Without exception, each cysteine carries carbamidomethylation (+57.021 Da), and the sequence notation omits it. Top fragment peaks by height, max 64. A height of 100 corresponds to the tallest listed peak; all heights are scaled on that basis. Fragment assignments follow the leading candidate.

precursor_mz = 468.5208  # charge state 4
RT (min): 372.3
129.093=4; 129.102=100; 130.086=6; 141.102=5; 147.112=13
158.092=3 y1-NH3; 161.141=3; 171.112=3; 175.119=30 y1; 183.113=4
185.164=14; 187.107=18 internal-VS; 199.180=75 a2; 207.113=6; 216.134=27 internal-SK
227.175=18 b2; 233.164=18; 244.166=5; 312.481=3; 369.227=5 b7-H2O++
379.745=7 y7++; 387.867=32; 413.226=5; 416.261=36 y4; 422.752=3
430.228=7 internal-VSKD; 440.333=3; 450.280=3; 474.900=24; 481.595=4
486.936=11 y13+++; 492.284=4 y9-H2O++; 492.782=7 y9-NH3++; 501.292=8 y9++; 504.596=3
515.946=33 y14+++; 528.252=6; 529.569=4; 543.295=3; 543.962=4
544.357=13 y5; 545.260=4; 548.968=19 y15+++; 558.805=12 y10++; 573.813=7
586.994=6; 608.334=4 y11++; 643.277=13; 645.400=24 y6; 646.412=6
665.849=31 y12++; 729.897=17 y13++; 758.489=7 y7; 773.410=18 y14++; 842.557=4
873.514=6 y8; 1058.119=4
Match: LLVSKDVDQDITKGAIR
Est. probability: 99%
PTMs: none
Monoisotopic mass: 1870.0524 Da
Precursor error: +0.9 ppm
Backbone bonds with an ion: 13 of 16
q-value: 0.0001
Neutral mass: 1870.054 Da

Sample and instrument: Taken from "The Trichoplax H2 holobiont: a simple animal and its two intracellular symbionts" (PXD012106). In terms of species, the sample is from Trichoplax sp. H2. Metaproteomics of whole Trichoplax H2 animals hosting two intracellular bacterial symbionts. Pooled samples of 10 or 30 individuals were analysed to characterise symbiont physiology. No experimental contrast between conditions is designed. Conditions of this sample: material: whole animals. Protease: trypsin. Which instrument and fragmentation? Q Exactive and HCD.